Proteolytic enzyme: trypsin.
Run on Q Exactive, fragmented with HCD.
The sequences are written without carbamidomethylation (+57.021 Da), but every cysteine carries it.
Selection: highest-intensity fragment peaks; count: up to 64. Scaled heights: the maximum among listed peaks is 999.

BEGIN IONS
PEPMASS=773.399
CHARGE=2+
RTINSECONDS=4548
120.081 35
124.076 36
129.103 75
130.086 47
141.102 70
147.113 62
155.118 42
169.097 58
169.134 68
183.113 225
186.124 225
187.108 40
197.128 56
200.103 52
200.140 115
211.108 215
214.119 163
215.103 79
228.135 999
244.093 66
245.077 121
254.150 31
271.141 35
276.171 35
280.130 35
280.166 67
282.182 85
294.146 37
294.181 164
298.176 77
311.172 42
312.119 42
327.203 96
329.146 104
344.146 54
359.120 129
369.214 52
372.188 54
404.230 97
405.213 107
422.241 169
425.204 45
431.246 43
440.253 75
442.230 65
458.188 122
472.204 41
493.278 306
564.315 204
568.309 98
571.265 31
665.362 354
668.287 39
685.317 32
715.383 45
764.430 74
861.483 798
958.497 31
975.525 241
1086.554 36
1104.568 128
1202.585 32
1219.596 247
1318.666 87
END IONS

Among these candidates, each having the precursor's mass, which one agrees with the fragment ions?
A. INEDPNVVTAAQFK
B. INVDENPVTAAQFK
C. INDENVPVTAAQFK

INVDENPVTAAQFK, listed as B. How many b and y ions match? 10 for A, 17 for B and 13 for C.

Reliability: 99%
Peak labels:
  120.081 F immonium
  129.103 y1-H2O
  130.086 y1-NH3
  147.113 y1
  169.134 int. PV-CO
  186.124 int. NV-CO
  187.108 int. VD-CO
  197.128 int. PV
  200.103 int. AQ
  200.140 a2
  211.108 b2-NH3
  214.119 int. NV
  215.103 int. VD
  228.135 b2
  244.093 int. EN
  245.077 int. DE
  271.141 int. AAQ
  276.171 y2-H2O
  280.166 int. PVT-H2O
  294.181 y2
  298.176 int. PVT
  311.172 int. NPV
  327.203 b3
  329.146 int. NVD
  344.146 int. VDE
  359.120 int. DEN
  369.214 int. PVTA
  372.188 int. TAAQ
  404.230 y3-H2O
  405.213 y3-NH3
  422.241 y3
  425.204 b4-NH3
  431.246 y8^2+
  440.253 int. PVTAA
  442.230 b4
  458.188 int. NVDE
  493.278 y4
  564.315 y5
  568.309 int. PVTAAQ
  665.362 y6
  668.287 b6-NH3
  685.317 b6
  764.430 y7
  861.483 y8
  958.497 y9-NH3
  975.525 y9
  1086.554 y10-H2O
  1104.568 y10
  1219.596 y11
  1318.666 y12